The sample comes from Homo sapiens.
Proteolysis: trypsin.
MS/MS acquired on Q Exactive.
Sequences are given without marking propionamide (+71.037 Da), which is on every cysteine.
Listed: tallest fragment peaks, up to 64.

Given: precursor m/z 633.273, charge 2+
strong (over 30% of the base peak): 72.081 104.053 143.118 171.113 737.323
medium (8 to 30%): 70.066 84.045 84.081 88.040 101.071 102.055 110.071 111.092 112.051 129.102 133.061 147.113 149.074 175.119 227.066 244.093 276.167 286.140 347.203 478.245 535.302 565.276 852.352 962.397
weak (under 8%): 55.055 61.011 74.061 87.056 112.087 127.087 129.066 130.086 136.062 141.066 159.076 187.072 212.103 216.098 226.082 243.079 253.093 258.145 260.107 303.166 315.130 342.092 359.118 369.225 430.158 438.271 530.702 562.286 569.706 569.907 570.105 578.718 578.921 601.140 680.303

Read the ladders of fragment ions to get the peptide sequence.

Precursor at m/z 633.273 and 2+, hence neutral mass 1264.531 Da.

Stepping through the y ions from the C-terminus, beginning from water plus a proton (19.018):
y1 175.119: +156.101 = R
y2 276.167: +101.048 = T
y3 347.203: +71.036 = A
y4 478.245: +131.042 = M
y5 565.276: +87.031 = S
y6 680.303: +115.027 = D
y7 737.323: +57.020 = G
y8 852.352: +115.029 = D
Beyond the last y ion, up to the whole peptide (MH+): 413.19 = a gap, not read here

Reading the b ions from the N-terminus, with a proton (1.007) as the start:
b2 171.113: +170.106 = perhaps A + V, or G + L/I (order unknown)
b3 286.140: +115.027 = D

Across the two ladders, b 286.140 to the complement of y 852.352: 128.05 = Q

So far the sequence reads [170.106]DQDGDSMATR, with masses in place of the unread parts.

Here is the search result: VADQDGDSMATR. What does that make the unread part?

The gap of 170.106 is VA, calculated 170.106.
Whole peptide: calculated 1264.535 Da, measured 1264.531.

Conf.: near certain
Annotation: y1 at 175.119, y2 at 276.167, y3 at 347.203, y4 at 478.245, y5 at 565.276, y6 at 680.303, y7 at 737.323, y8 at 852.352, b2 at 171.113, b3 at 286.140, y9-H2O at 962.397, a2 at 143.118, a3 at 258.145, internal-AD-CO at 159.076, internal-AD at 187.072, internal-DQ-CO at 216.098, internal-DQ at 244.093, internal-ADQ at 315.130, internal-DQD at 359.118, internal-ADQD at 430.158, immonium V at 72.081, immonium T at 74.061, immonium Q-NH3 at 84.045, immonium D at 88.040, immonium Q at 101.071, immonium M at 104.053, immonium R-NH3 at 112.087